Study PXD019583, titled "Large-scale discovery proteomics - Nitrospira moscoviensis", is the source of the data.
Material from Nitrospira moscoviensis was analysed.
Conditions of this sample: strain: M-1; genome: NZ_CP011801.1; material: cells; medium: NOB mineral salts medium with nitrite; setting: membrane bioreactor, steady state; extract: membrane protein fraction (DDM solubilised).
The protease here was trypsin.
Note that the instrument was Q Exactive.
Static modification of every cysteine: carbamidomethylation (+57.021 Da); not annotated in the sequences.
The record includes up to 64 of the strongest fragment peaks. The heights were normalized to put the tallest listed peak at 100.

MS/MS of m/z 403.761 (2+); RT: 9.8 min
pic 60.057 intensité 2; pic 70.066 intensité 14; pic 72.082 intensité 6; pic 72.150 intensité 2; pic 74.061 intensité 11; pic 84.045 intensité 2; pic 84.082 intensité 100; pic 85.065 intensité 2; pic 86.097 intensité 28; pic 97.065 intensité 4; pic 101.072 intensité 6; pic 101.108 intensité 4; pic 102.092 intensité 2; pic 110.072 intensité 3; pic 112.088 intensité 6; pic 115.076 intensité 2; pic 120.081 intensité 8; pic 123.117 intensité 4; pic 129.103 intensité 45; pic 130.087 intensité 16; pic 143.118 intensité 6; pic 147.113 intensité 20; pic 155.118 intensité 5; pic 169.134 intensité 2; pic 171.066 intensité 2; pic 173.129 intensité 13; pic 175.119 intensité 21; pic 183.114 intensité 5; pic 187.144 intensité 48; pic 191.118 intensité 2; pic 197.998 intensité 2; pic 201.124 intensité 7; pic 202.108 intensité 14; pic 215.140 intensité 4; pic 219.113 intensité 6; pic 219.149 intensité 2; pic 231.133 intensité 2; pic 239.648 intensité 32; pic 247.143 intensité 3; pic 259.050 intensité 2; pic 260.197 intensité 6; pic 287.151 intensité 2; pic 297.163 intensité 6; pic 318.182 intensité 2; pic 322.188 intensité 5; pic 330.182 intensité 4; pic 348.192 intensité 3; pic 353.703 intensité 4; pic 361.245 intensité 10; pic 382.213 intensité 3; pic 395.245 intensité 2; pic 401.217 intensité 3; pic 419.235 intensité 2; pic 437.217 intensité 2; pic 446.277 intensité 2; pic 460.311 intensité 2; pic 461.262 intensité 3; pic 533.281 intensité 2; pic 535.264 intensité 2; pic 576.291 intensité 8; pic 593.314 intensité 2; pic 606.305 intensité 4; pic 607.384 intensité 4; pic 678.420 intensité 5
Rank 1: KAFVTLK
ID confidence: high, 99%
Modifications: none
Formula: C39H67N9O9
Theoretical neutral mass: 805.5062 Da
Intensity explained: 51%
Cleavages seen: 6 of 6
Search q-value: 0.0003
Protein match: Large ribosomal subunit protein uL23 (rplW, A0A0K2G9I7)
Organism: Nitrospira moscoviensis
Neutral mass: 805.507 Da
Assigned peaks: imm(K-NH3) at 84.082 | y(1)-H2O at 129.103 | imm(L/I) at 86.097 | y(1) at 147.113 | y(1)-NH3 at 130.087 | imm(T) at 74.061 | y(3) at 361.245 | imm(F) at 120.081 | y(2) at 260.197 | imm(V) at 72.082 | b(2)-NH3 at 183.114 | y(6) at 678.420 | b(3)-NH3 at 330.182 | y(5) at 607.384 | a(1) at 101.108 | int FVT at 348.192 | int AFV at 318.182 | b(4) at 446.277 | y(4) at 460.311 | p-NH3²⁺ at 395.245